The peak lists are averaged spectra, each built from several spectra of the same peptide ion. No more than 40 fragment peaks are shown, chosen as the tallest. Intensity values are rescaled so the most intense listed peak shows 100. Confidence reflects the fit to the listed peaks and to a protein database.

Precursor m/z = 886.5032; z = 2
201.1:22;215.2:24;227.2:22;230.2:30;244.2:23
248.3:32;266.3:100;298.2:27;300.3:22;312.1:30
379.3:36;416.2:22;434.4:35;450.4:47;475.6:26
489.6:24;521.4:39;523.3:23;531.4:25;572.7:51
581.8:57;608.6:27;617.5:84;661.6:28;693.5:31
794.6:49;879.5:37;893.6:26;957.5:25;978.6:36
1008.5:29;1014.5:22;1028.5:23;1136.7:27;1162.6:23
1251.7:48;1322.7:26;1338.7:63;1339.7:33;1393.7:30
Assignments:
y2 266.3
y3 379.3
y4 450.4
y7 693.5
y8 794.6
y9 893.6
y10 1008.5
y11 1136.7
y12 1251.7
y13 1338.7
b2 248.3
b3 434.4
b7 879.5
b8 978.6
b12 1322.7
b13 1393.7
b2-H2O 230.2
b3-H2O 416.2
b9-H2O²⁺ 531.4
b10-H2O 1162.6
y5 or b4 521.4
y12-H2O²⁺ or b11-H2O²⁺ 617.5
y13 iso1 1339.7
Sequence: KL(+6.02)WSDQDVTTAAALL(+6.02)K
Confidence: very strong
Bonds covered: 11 of 15 | Protein: Protein HemX (hemX, P09127) | Residues: 148-163 | Residues the ladder does not order: K1-L2, T10-A12, L15-K16

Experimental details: The sample originates from Escherichia coli. Fragmentation was carried out by HCD. Expect fragment mass errors of up to 0.5 m/z.